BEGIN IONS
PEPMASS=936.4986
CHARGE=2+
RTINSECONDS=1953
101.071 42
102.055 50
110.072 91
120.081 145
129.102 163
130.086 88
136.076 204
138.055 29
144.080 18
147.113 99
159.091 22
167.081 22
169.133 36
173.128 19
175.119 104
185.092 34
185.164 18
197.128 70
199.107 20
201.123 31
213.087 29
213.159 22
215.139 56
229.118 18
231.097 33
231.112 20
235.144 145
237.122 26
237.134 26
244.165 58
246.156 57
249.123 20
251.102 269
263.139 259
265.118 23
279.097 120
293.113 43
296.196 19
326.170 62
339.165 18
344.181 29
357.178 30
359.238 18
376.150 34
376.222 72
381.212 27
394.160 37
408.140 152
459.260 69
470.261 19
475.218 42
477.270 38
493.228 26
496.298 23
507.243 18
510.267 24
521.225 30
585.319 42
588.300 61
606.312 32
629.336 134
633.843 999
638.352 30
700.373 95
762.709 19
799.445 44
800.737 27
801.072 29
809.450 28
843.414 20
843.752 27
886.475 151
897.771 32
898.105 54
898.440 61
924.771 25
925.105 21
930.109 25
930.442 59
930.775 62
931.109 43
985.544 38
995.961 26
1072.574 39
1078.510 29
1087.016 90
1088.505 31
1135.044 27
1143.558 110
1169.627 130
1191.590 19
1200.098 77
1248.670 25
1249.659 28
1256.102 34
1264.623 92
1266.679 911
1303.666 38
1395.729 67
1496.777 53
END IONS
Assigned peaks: 175.119 y_1, 246.156 y_2, 629.336 y_6, 700.373 y_7, 799.445 y_8, 886.475 y_9, 985.544 y_10, 1072.574 y_11, 1169.627 y_12, 585.319 y_12++, 1266.679 y_13, 633.843 y_13++, 1395.729 y_14, 1496.777 y_15, 263.139 b_2, 376.222 b_3, 477.270 b_4, 606.312 b_5, 1248.670 y_13-H2O, 1249.659 y_13-NH3, 459.260 b_4-H2O, 588.300 b_5-H2O, 235.144 a_2, 167.081 PS-H2O internal, 185.092 PS internal, 185.164 VL-CO internal, 197.128 LT-H2O internal, 213.087 TQ[Deamidated]-H2O internal, 213.159 VL internal, 215.139 LT internal, 231.097 TQ[Deamidated] internal, 326.170 LTQ[Deamidated]-H2O internal, 344.181 LTQ[Deamidated] internal, 381.212 PPSV internal, 470.261 PSVSV internal, 101.071 immonium Q, 136.076 immonium Y
Candidate: YVLTQ[Deamidated]PPSVSVAPGQTAR - 99%
Molecular formula: C83H134N22O27
Theoretical neutral mass: 1870.9789 Da
Explained intensity: 58%
Bond coverage: 13 of 17
Order not fixed by the main ion series: Y1-V2, P13-T16

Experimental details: Sample species: Homo sapiens. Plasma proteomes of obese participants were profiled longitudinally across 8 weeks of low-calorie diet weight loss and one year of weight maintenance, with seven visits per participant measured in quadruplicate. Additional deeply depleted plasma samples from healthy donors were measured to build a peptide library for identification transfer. Experimental condition: material: blood plasma; clinical group: obesity; extract: undepleted plasma digest. Dissociation method: HCD.